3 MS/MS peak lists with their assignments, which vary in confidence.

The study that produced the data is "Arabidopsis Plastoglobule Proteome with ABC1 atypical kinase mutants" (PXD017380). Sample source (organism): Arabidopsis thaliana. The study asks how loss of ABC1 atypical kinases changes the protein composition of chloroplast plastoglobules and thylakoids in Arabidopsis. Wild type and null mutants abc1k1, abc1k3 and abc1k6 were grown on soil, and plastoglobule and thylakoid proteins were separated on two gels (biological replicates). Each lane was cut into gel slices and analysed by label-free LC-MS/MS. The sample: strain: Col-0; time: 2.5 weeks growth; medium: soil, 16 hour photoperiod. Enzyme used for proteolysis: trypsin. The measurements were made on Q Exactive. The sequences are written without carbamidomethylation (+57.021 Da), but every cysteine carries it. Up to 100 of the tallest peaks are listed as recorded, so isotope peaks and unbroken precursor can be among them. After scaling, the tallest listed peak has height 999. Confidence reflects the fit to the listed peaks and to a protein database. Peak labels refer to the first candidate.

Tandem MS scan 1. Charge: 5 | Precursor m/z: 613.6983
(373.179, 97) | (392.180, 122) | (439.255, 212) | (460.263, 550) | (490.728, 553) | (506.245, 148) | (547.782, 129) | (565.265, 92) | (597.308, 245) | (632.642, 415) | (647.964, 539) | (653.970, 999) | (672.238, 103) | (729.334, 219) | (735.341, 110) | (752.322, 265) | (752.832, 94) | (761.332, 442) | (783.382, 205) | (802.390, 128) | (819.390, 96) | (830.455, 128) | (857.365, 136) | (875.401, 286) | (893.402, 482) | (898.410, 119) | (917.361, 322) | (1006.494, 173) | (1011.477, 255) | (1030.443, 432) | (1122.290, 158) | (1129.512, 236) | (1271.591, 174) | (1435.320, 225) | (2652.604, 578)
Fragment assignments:
y(5)	597.308
y(7)	783.382
y(8)	898.410
y(9)	1011.477
y(9)++	506.245
y(11)	1271.591
y(13)++	761.332
y(15)++	875.401
y(17)+++	653.970
b(9)	893.402
b(10)	1006.494
y(13)-CH4SO++	729.334
y(13)-H2O++	752.322
int(PIVE)	439.255
Candidates, best first: {"YAAISQDSGLVPIVEPEIM(ox)LDGEHGIDR plus an aluminium ion in place of three protons (+23.958 Da), site not determined": "about even"}
Observed mass: 3063.455 Da

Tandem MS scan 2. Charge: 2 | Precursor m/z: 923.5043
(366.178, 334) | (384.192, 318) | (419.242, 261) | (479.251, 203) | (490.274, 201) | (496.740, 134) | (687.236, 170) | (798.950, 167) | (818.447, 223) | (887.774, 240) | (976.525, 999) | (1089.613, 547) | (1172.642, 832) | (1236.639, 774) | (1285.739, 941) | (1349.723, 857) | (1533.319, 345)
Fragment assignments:
y(3)	419.242
y(4)	490.274
y(8)	818.447
y(10)	976.525
y(11)	1089.613
y(12)	1236.639
y(13)	1349.723
b(4)	384.192
y(12)-CH4SO	1172.642
b(4)-H2O	366.178
Candidates, best first: {"PNATIIM(ox)LGTGTGIAPFR": "highly likely"}
Chemical formula: C82H136N22O24S
Theoretical neutral mass: 1844.9819 Da
Matched intensity: 71%
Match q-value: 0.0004
Observed mass: 1844.994 Da

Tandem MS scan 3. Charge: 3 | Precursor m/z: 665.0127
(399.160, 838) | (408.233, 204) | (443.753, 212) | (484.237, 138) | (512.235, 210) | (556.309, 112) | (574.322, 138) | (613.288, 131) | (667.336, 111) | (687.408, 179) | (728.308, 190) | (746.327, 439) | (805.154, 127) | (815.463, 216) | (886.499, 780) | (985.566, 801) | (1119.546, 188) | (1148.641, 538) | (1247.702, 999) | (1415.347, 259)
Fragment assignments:
y(7)	746.327
b(6)	574.322
b(7)	687.408
b(8)	815.463
b(8)++	408.233
b(9)	886.499
b(9)++	443.753
b(10)	985.566
b(11)	1148.641
b(12)	1247.702
y(7)-H2O	728.308
b(6)-H2O	556.309
int(PADDL)	512.235
int(PADDLT)	613.288
Candidates, best first: {"KGSITSIQAVYVPADDLTD": "highly likely"}
Chemical formula: C87H141N21O32
Theoretical neutral mass: 1992.0052 Da
Matched intensity: 76%
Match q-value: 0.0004
Protein match: ATP synthase subunit beta, chloroplastic (atpB, P19366)
Observed mass: 1992.016 Da